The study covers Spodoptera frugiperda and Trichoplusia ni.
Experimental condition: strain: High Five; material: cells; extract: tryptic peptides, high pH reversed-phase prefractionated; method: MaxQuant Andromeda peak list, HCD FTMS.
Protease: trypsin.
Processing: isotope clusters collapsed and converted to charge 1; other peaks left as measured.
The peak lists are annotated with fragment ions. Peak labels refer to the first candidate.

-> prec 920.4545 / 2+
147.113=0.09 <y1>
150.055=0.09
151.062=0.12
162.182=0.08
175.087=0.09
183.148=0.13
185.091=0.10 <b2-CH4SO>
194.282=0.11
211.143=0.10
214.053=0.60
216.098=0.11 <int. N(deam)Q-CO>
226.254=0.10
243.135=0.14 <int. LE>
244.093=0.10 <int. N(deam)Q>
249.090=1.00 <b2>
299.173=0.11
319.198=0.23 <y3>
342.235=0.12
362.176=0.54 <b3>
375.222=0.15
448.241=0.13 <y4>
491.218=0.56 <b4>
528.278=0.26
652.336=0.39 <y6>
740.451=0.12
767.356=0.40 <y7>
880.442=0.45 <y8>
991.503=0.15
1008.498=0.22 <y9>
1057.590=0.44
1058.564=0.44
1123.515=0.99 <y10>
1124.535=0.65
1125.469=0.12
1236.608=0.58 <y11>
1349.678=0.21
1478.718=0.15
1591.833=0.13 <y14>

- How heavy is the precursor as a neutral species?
  The neutral mass is 1838.894 Da, from (m/z − 1.00728) × 2.

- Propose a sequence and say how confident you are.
  TM(ox)LELLN(deam)QLDGFEATK
Posterior probability: 0.99

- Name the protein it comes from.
  26S proteasome regulatory subunit 8 (SFRICE_024329, A0A2H1WC68, Spodoptera frugiperda), residues 268 to 283; the same sequence is also encoded elsewhere (other genes: 1).

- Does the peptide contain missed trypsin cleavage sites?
  No missed cleavages.